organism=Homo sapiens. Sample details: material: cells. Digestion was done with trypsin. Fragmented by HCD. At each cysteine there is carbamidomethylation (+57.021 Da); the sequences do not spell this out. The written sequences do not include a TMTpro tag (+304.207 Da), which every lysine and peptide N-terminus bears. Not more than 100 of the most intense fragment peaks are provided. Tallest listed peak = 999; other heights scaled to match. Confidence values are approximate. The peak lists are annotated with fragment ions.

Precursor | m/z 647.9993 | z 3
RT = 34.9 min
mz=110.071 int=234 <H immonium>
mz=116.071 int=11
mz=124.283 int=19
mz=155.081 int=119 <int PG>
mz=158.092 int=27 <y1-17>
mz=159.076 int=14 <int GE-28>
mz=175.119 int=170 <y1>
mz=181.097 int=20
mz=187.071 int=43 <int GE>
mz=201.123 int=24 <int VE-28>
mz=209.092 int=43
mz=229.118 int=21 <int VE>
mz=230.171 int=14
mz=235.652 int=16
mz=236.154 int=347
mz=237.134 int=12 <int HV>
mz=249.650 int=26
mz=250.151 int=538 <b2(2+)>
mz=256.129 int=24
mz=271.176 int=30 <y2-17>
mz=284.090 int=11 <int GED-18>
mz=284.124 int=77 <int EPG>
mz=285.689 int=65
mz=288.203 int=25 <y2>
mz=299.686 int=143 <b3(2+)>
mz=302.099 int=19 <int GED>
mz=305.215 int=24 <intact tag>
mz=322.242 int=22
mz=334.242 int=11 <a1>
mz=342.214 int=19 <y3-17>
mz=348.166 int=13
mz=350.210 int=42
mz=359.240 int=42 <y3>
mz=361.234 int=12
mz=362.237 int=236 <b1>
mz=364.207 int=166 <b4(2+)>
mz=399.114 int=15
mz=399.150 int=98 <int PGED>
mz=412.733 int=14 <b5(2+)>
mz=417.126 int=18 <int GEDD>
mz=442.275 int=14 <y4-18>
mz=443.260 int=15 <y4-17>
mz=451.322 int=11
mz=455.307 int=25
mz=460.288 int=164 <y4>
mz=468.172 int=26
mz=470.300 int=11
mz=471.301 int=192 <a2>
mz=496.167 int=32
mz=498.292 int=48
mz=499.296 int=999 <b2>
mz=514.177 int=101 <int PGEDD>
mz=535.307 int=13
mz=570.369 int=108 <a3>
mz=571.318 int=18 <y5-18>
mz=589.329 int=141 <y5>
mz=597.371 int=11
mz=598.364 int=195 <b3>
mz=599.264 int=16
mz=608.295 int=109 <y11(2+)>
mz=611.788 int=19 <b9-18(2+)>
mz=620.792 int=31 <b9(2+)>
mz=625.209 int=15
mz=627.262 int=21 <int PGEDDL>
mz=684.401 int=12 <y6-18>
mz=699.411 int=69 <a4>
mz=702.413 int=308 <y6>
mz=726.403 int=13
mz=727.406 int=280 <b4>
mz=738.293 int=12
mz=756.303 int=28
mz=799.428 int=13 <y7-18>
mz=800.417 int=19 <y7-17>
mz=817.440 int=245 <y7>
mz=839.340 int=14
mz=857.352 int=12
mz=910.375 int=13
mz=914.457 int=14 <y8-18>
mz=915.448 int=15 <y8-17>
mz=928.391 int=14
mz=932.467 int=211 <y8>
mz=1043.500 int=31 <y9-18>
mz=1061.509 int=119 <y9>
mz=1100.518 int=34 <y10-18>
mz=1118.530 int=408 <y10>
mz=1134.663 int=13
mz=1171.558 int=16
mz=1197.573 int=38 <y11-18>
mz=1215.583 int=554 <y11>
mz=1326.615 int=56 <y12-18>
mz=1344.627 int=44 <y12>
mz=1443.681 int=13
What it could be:
- GHVEPGEDDLETALR, firm
Modified residues: only the fixed ones
Formula: C76[13C]7H133N21[15N]2O30
Monoisotopic mass: 1940.9764 Da
Matched intensity: 87%
Backbone bonds with an ion: 14 of 14
Precursor neutral mass: 1940.976 Da